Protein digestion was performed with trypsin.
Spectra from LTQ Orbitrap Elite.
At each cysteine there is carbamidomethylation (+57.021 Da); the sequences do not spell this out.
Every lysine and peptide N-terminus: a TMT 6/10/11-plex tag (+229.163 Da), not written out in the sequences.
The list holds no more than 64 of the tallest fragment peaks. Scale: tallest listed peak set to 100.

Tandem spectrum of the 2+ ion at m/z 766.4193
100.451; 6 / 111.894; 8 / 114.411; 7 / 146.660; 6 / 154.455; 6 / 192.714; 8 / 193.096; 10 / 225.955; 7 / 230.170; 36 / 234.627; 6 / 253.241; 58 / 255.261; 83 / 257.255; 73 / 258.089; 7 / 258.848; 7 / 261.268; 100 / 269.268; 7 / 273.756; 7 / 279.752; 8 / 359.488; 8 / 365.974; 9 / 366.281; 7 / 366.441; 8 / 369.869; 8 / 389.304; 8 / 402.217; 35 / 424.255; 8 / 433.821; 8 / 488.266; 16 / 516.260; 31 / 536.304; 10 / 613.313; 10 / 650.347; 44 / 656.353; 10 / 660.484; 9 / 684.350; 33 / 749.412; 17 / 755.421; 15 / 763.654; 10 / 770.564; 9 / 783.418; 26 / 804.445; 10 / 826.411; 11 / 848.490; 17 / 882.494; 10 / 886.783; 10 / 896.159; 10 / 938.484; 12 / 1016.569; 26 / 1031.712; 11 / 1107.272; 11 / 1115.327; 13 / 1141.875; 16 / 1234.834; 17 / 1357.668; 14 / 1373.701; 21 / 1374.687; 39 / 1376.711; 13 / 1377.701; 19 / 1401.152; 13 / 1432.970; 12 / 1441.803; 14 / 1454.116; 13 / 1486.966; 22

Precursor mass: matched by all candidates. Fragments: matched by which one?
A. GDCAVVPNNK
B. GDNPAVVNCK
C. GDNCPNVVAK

B

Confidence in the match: secure, 99%
Annotated peaks: 650.347 [y(3)]; 230.170 [tag ion]; 402.217 [b(2)]; 684.350 [b(5)]; 516.260 [b(3)]; 783.418 [b(6)]; 1016.569 [y(7)]; 749.412 [y(4)]; 848.490 [y(5)]; 488.266 [a(3)]; 755.421 [a(6)]; 536.304 [y(2)]; 656.353 [a(5)]; 613.313 [b(4)]